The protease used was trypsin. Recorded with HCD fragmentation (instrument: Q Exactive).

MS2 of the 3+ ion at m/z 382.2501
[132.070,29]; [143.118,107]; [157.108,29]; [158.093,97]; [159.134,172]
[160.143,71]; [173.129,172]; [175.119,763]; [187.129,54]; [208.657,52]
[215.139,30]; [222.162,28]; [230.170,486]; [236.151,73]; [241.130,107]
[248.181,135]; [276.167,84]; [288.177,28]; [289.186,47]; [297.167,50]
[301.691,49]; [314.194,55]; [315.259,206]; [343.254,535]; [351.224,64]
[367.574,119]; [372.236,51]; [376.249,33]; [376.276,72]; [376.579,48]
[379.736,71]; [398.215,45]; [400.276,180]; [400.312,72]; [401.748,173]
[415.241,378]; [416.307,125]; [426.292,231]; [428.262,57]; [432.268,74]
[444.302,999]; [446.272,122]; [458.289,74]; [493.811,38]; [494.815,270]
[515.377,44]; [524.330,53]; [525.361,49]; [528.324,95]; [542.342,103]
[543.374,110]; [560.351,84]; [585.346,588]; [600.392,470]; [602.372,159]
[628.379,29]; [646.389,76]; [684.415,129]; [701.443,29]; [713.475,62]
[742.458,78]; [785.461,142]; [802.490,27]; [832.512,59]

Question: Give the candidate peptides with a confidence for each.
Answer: [TMT6plex]-LTVGLTRR
Match confidence: confident

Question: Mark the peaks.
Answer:
| m/z | ion |
|---|---|
| 444.30 | b2 |
| 175.12 | y1 |
| 585.35 | y5-NH3 |
| 343.25 | b1 |
| 230.17 | intact tag |
| 600.39 | b4 |
| 415.24 | y3-NH3 |
| 426.29 | b2-H2O |
| 315.26 | a1 |
| 401.75 | y7++ |
| 602.37 | y5 |
| 785.46 | y7-NH3 |
| 684.42 | y6-NH3 |
| 416.31 | a2 |
| 543.37 | b3 |
| 158.09 | y1-NH3 |
| 528.32 | y4-NH3 |
| 432.27 | y3 |
| 351.22 | y6++ |
| 713.48 | b5 |
| 428.26 | internal GLTR |
| 314.19 | y2-NH3 |
| 301.69 | y5++ |
| 525.36 | b3-H2O |
| 376.58 | parent-NH3+++ |
| 515.38 | a3 |
| 376.25 | parent-H2O+++ |
| 215.14 | internal LT |
| 157.11 | y1-H2O |
| 701.44 | y6 |
| 802.49 | y7 |

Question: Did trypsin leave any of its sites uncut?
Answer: 1 (after R7).

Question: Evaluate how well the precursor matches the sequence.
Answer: Taking 382.2503 as the calculated m/z, the error equals -0.5 ppm.